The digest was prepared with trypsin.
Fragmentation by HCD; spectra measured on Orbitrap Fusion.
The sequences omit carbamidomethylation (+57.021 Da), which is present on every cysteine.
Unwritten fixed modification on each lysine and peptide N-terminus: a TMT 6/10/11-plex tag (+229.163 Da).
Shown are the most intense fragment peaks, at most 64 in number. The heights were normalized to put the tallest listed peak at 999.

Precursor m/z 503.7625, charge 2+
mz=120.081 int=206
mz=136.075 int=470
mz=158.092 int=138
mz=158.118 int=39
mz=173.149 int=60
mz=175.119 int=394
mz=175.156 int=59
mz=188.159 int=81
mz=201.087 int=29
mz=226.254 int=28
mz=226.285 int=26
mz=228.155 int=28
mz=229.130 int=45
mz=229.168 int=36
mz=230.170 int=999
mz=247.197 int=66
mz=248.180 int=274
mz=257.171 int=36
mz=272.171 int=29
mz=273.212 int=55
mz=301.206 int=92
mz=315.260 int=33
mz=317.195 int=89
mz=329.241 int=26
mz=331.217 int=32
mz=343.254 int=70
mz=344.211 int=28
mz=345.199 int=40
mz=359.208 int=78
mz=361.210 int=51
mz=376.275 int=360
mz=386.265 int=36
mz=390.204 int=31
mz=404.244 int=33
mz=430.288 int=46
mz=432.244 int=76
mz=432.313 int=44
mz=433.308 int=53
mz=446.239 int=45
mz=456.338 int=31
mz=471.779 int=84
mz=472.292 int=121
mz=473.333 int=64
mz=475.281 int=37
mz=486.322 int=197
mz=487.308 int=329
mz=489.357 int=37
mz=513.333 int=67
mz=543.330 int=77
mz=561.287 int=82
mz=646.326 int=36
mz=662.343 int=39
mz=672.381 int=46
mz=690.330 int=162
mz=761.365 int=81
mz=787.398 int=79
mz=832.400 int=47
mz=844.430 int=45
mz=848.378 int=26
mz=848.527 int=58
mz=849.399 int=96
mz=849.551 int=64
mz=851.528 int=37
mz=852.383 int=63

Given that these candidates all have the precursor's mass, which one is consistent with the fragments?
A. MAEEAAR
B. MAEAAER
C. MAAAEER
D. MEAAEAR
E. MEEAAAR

(A)
Counting the matched b and y ions gives 10 for A, 7 for B, 5 for C, 7 for D and 7 for E.

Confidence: 0.99
Explained peaks: 175.119 is y1, 317.195 is y3, 446.239 is y4, 646.326 is y6, 361.210 is b1, 432.244 is b2, 561.287 is b3, 690.330 is b4, 761.365 is b5, 832.400 is b6, 158.092 is y1-NH3, 229.130 is y2-NH3, 230.170 is intact tag